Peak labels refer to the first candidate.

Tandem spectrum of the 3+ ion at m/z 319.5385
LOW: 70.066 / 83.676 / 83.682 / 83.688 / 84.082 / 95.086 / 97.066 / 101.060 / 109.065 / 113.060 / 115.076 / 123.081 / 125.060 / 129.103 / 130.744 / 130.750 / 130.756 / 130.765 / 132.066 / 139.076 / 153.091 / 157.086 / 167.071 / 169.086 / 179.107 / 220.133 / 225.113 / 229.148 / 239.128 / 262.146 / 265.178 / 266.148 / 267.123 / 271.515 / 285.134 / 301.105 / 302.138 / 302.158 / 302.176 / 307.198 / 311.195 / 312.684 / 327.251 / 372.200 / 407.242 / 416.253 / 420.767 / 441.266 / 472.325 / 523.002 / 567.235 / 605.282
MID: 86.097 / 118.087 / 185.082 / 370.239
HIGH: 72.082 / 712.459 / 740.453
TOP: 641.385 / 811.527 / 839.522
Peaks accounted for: 811.527 -> a8 | 641.385 -> b6 | 839.522 -> b8 | 72.082 -> imm(V) | 740.453 -> b7 | 712.459 -> a7 | 118.087 -> y1 | 86.097 -> imm(L/I) | 472.325 -> y4 | 312.684 -> b6-NH3(2+) | 372.200 -> b4
Interpretation: GRTGLRVVV
Estimated confidence: very strong
PTMs: none; Elemental formula: C41H77N15O11; Error: +1.0 ppm; Bond coverage: 5 of 8; Neutral mass: 955.594 Da; Stretches of unproven order: G1-G4

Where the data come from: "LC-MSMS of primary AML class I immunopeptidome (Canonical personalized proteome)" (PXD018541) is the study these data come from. The sample comes from Homo sapiens. Sample details: material: xenograft tumor from NSG mouse; clinical group: acute myeloid leukemia; extract: MHC class I peptides. Protease digestion: not performed. Data acquired on Q Exactive HF.